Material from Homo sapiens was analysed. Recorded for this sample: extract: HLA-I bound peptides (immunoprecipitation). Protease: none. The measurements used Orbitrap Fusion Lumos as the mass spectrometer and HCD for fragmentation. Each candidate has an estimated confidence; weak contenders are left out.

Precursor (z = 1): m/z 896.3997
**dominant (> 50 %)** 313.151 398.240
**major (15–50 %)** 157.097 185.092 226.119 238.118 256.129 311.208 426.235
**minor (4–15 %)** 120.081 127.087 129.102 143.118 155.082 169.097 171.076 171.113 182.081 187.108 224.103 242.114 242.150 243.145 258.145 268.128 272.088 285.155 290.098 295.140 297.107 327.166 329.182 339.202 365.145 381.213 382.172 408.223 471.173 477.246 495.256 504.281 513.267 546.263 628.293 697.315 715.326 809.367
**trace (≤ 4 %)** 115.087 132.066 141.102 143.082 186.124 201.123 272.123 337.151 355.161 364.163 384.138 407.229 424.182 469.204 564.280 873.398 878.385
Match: SPAGISSDY
Chance of being right: 0.99
Other contenders: nothing close
Mods: none; Elemental formula: C38H57N9O16; Theoretical neutral mass: 895.3923 Da; Matched intensity: 69%; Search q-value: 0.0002; Protein match: Cordon-bleu protein-like 1 (COBLL1, Q53SF7); Residues: 407-415; Species: Homo sapiens; Precursor neutral mass: 895.392 Da
What each peak is: 141.102 PA-CO internal, 143.118 GI-CO internal, 157.097 a2, 169.097 PA internal, 171.113 GI internal, 182.081 y1, 185.092 b2, 201.123 IS internal, 226.119 PAG internal, 242.150 AGI internal, 256.129 b3, 258.145 GIS internal, 272.088 SSD-H2O internal, 285.155 a4, 290.098 SSD internal, 295.140 b4-H2O, 297.107 y2, 313.151 b4, 329.182 AGIS internal, 339.202 PAGI internal, 384.138 y3, 398.240 a5, 408.223 b5-H2O, 426.235 b5, 471.173 y4, 495.256 b6-H2O, 513.267 b6, 697.315 b8-H2O, 715.326 b8, 809.367 y8, 878.385 prec-H2O